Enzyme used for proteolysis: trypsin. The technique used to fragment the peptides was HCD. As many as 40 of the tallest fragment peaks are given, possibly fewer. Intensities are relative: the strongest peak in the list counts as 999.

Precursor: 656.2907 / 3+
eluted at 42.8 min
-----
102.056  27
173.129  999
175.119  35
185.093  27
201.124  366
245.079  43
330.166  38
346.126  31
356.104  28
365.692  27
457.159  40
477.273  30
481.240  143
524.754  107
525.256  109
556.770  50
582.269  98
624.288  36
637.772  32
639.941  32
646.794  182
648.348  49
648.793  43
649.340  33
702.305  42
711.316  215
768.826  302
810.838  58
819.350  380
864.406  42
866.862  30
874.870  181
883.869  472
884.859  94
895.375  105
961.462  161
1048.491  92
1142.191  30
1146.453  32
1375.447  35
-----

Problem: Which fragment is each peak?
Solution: 477.273 is y4 | 648.348 is y6 +GN | 864.406 is y8 +SE | 961.462 is y9 +P | 481.240 is y9^2 | 1048.491 is y10 +S | 524.754 is y10^2 | 582.269 is y11^2 +D | 646.794 is y12^2 +E | 711.316 is y13^2 +E | 768.826 is y14^2 +D | 819.350 is y15^2 +T | 883.869 is y16^2 +E | 201.124 is b2 +SL | 330.166 is b3 +E | 702.305 is y13-18^2 | 810.838 is y15-17^2 | 874.870 is y16-18^2 | 173.129 is a2 | 185.093 is int(SP) | 245.079 is int(DE) | 346.126 is int(ETD) | 102.056 is imm. E | 525.256 is y10^2 isotope

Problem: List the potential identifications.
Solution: SLETDEEDSPSEGNSSRK - very high

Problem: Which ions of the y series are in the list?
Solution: y4, y6, y8, y9, y10, y11, y12, y13, y14, y15 and y16.

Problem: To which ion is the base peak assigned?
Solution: The annotation at m/z 173.129 is a2, which stands for the first 2 residues (SL), charge 1+, minus CO.